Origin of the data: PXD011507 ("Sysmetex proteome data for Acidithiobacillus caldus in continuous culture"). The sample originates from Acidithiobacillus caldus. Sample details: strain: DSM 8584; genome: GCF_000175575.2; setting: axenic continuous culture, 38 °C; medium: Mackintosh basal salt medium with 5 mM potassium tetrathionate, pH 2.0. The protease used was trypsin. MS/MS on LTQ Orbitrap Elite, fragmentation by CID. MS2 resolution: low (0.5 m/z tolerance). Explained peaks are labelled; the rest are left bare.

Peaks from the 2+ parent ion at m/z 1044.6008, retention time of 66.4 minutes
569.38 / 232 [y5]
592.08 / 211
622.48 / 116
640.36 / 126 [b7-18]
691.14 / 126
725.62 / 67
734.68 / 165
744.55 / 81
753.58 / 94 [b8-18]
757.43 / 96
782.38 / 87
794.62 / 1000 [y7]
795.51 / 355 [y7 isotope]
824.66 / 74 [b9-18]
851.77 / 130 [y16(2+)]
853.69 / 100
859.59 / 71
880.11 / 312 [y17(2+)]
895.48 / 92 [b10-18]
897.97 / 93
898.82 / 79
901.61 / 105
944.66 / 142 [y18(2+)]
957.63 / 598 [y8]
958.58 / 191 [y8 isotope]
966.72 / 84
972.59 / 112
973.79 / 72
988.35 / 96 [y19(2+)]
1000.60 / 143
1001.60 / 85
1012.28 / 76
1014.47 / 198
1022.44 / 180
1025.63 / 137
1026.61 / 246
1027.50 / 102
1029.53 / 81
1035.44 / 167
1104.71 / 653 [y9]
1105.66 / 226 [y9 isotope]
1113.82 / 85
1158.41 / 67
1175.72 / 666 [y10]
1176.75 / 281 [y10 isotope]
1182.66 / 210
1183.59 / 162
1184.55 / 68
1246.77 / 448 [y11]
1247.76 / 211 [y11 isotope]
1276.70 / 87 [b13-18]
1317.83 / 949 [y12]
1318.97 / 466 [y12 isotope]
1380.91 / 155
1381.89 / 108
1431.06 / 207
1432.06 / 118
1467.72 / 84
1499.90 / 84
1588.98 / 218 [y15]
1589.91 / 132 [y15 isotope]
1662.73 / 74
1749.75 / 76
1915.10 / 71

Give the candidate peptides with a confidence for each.
1. LSEGIGTIAAAFYPKPVVVR - 99%

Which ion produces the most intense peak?
mz=794.62; ion=y7; description=the last 7 residues (PKPVVVR), charge 1+